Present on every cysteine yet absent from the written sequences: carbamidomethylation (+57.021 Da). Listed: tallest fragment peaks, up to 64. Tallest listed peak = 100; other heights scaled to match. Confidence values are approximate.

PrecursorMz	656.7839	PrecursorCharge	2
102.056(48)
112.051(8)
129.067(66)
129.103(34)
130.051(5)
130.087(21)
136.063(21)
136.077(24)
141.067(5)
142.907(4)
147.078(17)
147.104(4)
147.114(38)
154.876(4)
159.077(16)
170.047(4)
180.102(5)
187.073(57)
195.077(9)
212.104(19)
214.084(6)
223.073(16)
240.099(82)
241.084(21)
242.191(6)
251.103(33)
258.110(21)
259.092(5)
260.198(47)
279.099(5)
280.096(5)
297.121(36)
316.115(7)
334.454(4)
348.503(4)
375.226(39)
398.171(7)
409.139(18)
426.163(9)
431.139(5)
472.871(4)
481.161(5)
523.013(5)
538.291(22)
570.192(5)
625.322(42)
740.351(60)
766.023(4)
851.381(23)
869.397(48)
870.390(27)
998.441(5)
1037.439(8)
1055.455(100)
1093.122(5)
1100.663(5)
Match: EQGEEDSYDLK
Confidence: confident, 99%
Theoretical neutral mass: 1311.5467 Da
Explained intensity: 74%
Bonds covered: 9 of 10
Order not shown by the fragments: E1-Q2
Ion assignments:
* 1055.455 = y9
* 240.099 = b2-18
* 740.351 = y6
* 187.073 = int GE
* 869.397 = y7
* 102.056 = a1
* 260.198 = y2
* 625.322 = y5
* 375.226 = y3
* 147.114 = y1
* 297.121 = b3-18
* 129.103 = y1-18
* 251.103 = int SY
* 136.077 = Y immonium
* 851.381 = y7-18
* 538.291 = y4
* 130.087 = y1-17
* 241.084 = b2-17
* 258.110 = b2
* 159.077 = int GE-28
* 426.163 = b4-18
* 1037.439 = y9-18
* 316.115 = int GEE
* 481.161 = int DSYD
* 998.441 = y8
* 259.092 = int EE
* 279.099 = int YD

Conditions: Species sampled: Homo sapiens. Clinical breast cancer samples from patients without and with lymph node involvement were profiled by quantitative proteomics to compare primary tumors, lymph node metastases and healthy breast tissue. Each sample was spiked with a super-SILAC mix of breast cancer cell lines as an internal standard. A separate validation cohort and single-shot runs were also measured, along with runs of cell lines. Experimental condition: strain: HMEC; material: cell line. Method used for fragmentation: HCD.